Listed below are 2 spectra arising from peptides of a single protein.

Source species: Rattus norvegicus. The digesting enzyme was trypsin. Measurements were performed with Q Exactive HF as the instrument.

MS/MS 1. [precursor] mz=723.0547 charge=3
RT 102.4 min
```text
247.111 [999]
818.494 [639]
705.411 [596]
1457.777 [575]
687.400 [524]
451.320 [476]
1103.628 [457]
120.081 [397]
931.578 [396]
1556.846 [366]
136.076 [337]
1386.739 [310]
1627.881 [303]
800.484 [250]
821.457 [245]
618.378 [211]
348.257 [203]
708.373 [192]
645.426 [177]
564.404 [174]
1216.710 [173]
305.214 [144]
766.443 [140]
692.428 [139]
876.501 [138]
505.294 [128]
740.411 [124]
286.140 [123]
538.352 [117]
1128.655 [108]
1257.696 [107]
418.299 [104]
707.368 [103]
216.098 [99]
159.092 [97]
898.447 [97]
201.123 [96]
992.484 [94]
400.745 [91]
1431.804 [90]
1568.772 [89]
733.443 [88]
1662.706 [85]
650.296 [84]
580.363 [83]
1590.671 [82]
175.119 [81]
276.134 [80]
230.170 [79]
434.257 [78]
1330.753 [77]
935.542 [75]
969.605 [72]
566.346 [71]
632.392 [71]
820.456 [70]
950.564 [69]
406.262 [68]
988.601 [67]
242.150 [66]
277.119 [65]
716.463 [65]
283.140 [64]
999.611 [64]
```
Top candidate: [+304.2071]-EALSIIGDINTTTVSTPM [99%]
Fragment ions: 247.111 y2+ +PM; 434.257 b1+ +[+304.2071]-E; 505.294 b2+ +A; 618.378 b3+ +L; 705.411 b4+ +S; 818.494 b5+ +I; 931.578 b6+ +I; 988.601 b7+ +G; 1103.628 b8+ +D; 1216.710 b9+ +I; 1330.753 b10+ +N; 1431.804 b11+ +T; 687.400 b4-H2O+; 800.484 b5-H2O+; 406.262 a1+; 286.140 int(IGD); 305.214 cleaved tag

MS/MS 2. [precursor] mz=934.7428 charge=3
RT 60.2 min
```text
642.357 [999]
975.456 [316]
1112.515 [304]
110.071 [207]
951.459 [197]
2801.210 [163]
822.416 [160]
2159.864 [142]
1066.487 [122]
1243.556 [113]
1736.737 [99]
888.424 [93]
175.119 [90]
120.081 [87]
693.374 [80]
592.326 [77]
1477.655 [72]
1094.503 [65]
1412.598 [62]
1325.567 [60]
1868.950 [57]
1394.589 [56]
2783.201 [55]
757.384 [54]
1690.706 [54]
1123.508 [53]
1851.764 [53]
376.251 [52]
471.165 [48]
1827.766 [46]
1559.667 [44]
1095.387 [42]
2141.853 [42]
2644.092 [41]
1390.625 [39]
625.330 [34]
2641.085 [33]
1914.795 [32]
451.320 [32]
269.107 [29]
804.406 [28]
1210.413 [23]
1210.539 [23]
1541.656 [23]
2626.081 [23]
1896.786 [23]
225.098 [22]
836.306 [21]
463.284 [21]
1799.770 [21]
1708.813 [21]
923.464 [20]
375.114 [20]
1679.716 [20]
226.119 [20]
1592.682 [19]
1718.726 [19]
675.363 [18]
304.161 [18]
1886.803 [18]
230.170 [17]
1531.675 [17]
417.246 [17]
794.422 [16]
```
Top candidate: [+304.2071]-ASETEEN[+0.9840]GSDSFMHSMDPQLER [99%]
Fragment ions: 175.119 y1+ +R; 304.161 y2+ +E; 417.246 y3+ +L; 642.357 y5+ +PQ; 757.384 y6+ +D; 888.424 y7+ +M; 975.456 y8+ +S; 1112.515 y9+ +H; 1243.556 y10+ +M; 1390.625 y11+ +F; 1477.655 y12+ +S; 1592.682 y13+ +D; 1679.716 y14+ +S; 1736.737 y15+ +G; 1851.764 y16+ +N[+0.9840]; 376.251 b1+ +[+304.2071]-A; 463.284 b2+ +S; 592.326 b3+ +E; 693.374 b4+ +T; 822.416 b5+ +E; 951.459 b6+ +E; 1066.487 b7+ +N[+0.9840]; 1123.508 b8+ +G; 1210.539 b9+ +S; 1325.567 b10+ +D; 1412.598 b11+ +S; 1559.667 b12+ +F; 1690.706 b13+ +M; 1827.766 b14+ +H; 1914.795 b15+ +S; 625.330 y5-NH3+; 1094.503 y9-H2O+; 1718.726 y15-H2O+; 675.363 b4-H2O+; 804.406 b5-H2O+; 1394.589 b11-H2O+; 1541.656 b12-H2O+; 1896.786 b15-H2O+; 794.422 a5+; 923.464 a6+; 1531.675 a12+; 1799.770 a14+; 1886.803 a15+; 225.098 int(HS); 226.119 int(PQ); 269.107 int(MH); 375.114 int(N[+0.9840]GSD); 471.165 int(HSMD); 110.071 immonium H; 120.081 immonium F

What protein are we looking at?
Dynamin-1 (Dnm1, P21575).

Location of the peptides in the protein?
ASETEENGSDSFMHSMDPQLER (636-657), EALSIIGDINTTTVSTPM (737-754).

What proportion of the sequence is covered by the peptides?
Coverage by residue: 40 of 864 (5%).